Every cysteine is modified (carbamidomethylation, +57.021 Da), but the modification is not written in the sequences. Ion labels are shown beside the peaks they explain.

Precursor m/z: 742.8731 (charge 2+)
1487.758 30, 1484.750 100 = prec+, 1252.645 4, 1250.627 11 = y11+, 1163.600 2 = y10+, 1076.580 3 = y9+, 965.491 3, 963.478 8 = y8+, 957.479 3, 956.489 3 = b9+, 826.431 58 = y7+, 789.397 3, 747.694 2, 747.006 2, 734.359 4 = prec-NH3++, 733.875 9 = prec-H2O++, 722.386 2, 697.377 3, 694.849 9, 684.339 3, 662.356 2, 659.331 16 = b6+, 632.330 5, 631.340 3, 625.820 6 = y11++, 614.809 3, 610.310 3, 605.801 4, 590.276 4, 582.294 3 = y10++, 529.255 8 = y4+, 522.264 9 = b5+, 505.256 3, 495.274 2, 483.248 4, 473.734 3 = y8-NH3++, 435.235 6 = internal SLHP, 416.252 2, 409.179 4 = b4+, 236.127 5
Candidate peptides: {"PHSSLHPSIPCPR": "99%"}
PTMs: only the fixed ones | Mass error: -2.5 ppm | Explained intensity: 70% | Backbone bonds with an ion: 6 of 12 | Organism: Homo sapiens | Measured neutral mass: 1483.732 Da

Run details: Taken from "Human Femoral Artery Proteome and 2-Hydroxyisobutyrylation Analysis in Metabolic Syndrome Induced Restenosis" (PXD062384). The material is from Homo sapiens. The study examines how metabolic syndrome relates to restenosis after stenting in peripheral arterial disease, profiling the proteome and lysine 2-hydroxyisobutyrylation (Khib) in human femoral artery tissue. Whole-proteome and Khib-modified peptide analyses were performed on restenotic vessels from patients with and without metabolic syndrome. Protein cleavage by trypsin. For these measurements the instrument was timsTOF Pro. Note that fragments of known charge are reported as if singly charged.